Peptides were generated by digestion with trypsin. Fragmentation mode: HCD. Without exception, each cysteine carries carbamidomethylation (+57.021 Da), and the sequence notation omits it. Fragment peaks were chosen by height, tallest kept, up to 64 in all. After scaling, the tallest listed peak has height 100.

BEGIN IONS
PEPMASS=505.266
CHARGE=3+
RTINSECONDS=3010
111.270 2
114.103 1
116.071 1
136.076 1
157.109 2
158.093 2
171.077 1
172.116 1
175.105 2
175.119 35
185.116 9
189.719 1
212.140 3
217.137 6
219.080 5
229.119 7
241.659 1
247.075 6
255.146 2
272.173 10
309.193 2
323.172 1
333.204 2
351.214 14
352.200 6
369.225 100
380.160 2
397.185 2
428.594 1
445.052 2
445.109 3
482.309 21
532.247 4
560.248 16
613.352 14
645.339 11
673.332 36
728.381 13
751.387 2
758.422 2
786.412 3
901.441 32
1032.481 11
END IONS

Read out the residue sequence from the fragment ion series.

Precursor (3+) at m/z 505.266: neutral mass 1512.776 Da.

For the y series, read from the C-terminus and start from water plus a proton (19.018):
y1 175.119: +156.101 = R
y2 272.173: +97.054 = P
y3 369.225: +97.052 = P
y4 482.309: +113.084 = L/I
y5 613.352: +131.043 = M
y6 728.381: +115.029 = D
Mass difference, last y ion to MH+: 785.40 = unidentified residues

Start at 1.007 (a proton) and follow the b series from the N-terminus:
b? 397.185: +396.178 = unidentified residues
b? 560.248: +163.063 = Y
b? 673.332: +113.084 = L/I
b? 786.412: +113.080 = L/I
b? 901.441: +115.029 = D
b? 1032.481: +131.040 = M

Partial sequence: {396.178}YLLDMLPPR. Leu and Ile weigh the same, so both are written L.

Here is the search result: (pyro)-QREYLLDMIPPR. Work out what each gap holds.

396.178: (pyro)-QRE, 396.176 by calculation
Peptide mass: 1512.776 Da (calculated).

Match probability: 99%
Fragment matches: 175.12 -> y(1) | 272.17 -> y(2) | 369.23 -> y(3) | 185.12 -> y(3)^2 | 482.31 -> y(4) | 241.66 -> y(4)^2 | 613.35 -> y(5) | 728.38 -> y(6) | 397.19 -> b(3) | 560.25 -> b(4) | 673.33 -> b(5) | 786.41 -> b(6) | 901.44 -> b(7) | 1032.48 -> b(8) | 157.11 -> y(1)-H2O | 158.09 -> y(1)-NH3 | 255.15 -> y(2)-NH3 | 351.21 -> y(3)-H2O | 352.20 -> y(3)-NH3 | 380.16 -> b(3)-NH3 | 645.34 -> a(5) | 758.42 -> a(6) | 219.08 -> internal DM-CO | 229.12 -> internal LD | 247.08 -> internal DM | 136.08 -> immonium Y